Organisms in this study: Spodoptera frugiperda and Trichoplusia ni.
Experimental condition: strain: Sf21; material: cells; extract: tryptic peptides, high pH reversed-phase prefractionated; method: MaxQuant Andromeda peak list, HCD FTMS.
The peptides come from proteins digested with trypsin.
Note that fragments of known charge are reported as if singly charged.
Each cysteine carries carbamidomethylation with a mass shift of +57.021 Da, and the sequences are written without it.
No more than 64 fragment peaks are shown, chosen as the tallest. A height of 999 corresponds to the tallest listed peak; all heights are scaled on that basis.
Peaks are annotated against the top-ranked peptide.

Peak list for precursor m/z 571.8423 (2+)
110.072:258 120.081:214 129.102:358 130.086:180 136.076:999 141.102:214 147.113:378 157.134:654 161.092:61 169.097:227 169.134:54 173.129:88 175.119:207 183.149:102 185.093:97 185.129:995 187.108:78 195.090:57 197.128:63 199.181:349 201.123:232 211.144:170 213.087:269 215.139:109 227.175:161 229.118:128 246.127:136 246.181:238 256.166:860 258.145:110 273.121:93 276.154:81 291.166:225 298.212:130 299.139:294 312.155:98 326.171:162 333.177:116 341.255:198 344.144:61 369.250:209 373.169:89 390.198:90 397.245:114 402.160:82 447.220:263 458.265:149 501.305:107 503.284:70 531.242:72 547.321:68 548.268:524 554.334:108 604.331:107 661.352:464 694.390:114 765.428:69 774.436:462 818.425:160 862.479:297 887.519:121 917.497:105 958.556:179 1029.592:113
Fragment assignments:
147.113 → y1 +K
276.154 → y2 +E
390.198 → y3 +N
447.220 → y4 +G
548.268 → y5 +T
661.352 → y6 +I
774.436 → y7 +I
887.519 → y8 +I
958.556 → y9 +A
1029.592 → y10 +A
185.129 → b2 +IA
256.166 → b3 +A
369.250 → b4 +I
129.102 → y1-H2O
130.086 → y1-NH3
258.145 → y2-H2O
373.169 → y3-NH3
531.242 → y5-NH3
157.134 → a2
341.255 → a4
197.128 → int IT-H2O
199.181 → int II-CO
215.139 → int IT
227.175 → int II
273.121 → int TGN
298.212 → int AII
402.160 → int TGNE
Candidates, best first:
- IAAIIITGNEK (very high, 99%)
Modified residues: none | Elemental formula: C51H91N13O16 | Theoretical neutral mass: 1141.6707 Da | Error: -0.5 ppm | Share of listed intensity explained: 54% | Order taken from the database: none